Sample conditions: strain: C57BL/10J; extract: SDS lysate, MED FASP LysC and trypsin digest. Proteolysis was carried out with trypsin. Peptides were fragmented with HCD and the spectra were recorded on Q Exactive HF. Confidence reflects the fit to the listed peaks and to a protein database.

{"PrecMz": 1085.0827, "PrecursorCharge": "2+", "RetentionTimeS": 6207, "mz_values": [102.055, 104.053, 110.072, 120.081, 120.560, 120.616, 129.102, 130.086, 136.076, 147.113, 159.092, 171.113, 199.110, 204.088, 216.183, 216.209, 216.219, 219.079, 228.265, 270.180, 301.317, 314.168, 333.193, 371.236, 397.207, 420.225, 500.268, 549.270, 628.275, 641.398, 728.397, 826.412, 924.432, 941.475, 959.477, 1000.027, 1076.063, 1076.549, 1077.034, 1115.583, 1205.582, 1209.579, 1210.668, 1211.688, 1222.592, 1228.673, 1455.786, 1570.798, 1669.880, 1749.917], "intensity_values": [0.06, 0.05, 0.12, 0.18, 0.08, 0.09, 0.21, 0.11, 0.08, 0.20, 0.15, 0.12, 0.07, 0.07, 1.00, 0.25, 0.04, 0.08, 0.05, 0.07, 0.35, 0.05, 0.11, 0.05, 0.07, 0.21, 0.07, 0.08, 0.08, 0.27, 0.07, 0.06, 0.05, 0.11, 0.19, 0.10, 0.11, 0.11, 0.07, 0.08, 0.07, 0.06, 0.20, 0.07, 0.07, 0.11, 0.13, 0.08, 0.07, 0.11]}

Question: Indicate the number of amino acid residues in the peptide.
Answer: Residues: 19.

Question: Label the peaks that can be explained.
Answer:
y1-H2O 129.102
y3 420.225
y1 147.113
b11 1210.668
y8 959.477
W immonium 159.092
y12 1455.786
b2 171.113
precursor-NH3 2+ 1076.549
b9 941.475
y1-NH3 130.086
b16 1749.917
y2 333.193
y10 1228.673
precursor-H2O 2+ 1076.063
y17 2+ 1000.027
y4 549.270
y13 1570.798
y9 1115.583
b3 270.180
y14 1669.880
y12 2+ 728.397
b5 500.268
E immonium 102.055
internal EAL 314.168

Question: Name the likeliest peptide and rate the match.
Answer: AVVETVDNLLRPEALESWK
Confidence: very strong, 99%

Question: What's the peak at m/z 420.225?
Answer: You are looking at y3 at m/z 420.225, which corresponds to the last 3 residues (SWK), charge 1+.

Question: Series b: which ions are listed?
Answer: b2, b3, b5, b9, b11 and b16.

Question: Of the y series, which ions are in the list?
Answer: y1, y2, y3, y4, y8, y9, y10, y12, y13, y14 and y17.

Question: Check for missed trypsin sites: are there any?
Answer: Missed cleavages: none.